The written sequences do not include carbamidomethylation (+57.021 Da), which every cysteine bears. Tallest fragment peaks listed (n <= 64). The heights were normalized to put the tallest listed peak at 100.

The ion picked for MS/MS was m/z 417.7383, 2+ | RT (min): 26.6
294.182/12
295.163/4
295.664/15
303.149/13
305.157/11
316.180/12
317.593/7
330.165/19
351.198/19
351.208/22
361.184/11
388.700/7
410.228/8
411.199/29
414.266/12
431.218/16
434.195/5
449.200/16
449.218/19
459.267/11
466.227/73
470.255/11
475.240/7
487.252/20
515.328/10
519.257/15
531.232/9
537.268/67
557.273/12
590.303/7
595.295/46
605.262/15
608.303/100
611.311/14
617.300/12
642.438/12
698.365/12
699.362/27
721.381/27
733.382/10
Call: LLAAN(deam)GFK (confident)
Modified residues: deamidation on N5
Formula: C39H63N9O11
Calculated mass: 833.4647 Da
Matched intensity: 41%
Source protein: Glutathione-regulated potassium-efflux system protein kefB (kefB, A0A0H3C409)
Position in protein: 432-439
Protein's organism: Caulobacter vibrioides
Neutral mass: 833.462 Da
Fragment annotation: 294.18 -> y(2), 351.21 -> y(3), 449.20 -> y(4)-NH3, 466.23 -> y(4), 537.27 -> y(5), 608.30 -> y(6), 721.38 -> y(7)

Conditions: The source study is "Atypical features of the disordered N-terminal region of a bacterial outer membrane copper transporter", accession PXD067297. Sample source (organism): Caulobacter vibrioides NA1000. The digesting enzyme was trypsin. The mass spectrometer was timsTOF Pro.